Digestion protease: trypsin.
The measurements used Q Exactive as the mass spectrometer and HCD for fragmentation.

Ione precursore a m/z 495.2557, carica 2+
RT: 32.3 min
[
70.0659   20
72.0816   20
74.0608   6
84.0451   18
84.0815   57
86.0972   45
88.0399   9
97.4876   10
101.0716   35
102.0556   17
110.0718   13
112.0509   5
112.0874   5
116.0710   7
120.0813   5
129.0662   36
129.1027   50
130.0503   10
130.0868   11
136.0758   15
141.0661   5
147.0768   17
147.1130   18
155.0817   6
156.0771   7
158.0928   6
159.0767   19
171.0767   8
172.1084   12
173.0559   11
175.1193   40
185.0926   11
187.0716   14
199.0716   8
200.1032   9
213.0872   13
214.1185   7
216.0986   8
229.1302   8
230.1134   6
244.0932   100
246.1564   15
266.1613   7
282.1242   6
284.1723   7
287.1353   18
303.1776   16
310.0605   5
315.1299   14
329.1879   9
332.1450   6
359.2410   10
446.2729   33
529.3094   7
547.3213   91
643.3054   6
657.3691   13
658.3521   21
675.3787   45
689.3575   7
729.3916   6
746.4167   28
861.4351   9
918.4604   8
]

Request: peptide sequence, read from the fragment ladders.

For the precursor at m/z 495.2557 in charge state 2+, the neutral mass is 988.497 Da.

Here is the y series, read from the C-terminus and starting from water plus a proton (19.018):
y1 175.1193: +156.1015 = R
y2 246.1564: +71.0371 = A
y3 359.2410: +113.0846 = L/I
y4 446.2729: +87.0319 = S
y5 547.3213: +101.0484 = T
y6 675.3787: +128.0574 = Q
y7 746.4167: +71.0380 = A
y9 918.4604: +172.0437 = a gap, perhaps D + G
Between the last y ion and the whole peptide (MH+): 71.04 = A

b ladder, read from the N-terminal end, beginning with a proton (1.007):
b(n) 129.0662: +128.0589 = a gap, perhaps Q, or A + G
b(n) 244.0932: +115.0270 = D
b(n) 315.1299: +71.0367 = A

Joining the ladders at b 129.0662 and y 918.4604: 57.02 = G

The matched sequence, AGDAQTSLAR, has a theoretical mass of 988.494 Da. Telling L from I takes more than these masses.

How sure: 99%
Matched peaks: 244.0932 b3, 547.3213 y5, 675.3787 y6, 86.0972 imm(L/I), 175.1193 y1, 129.0662 b2, 101.0716 a2, 446.2729 y4, 746.4167 y7, 658.3521 y6-NH3, 159.0767 internal DA-CO, 84.0451 imm(Q-NH3), 287.1353 a4, 246.1564 y2, 187.0716 internal DA, 315.1299 b4, 657.3691 y6-H2O, 172.1084 internal AQ-CO, 173.0559 internal GD, 359.2410 y3, 329.1879 y6-H2O++, 200.1032 internal AQ, 88.0399 imm(D), 229.1302 y2-NH3, 216.0986 a3, 918.4604 y9, 529.3094 y5-H2O, 158.0928 y1-NH3, 729.3916 y7-NH3, 230.1134 internal QT, 74.0608 imm(T), 112.0874 imm(R-NH3)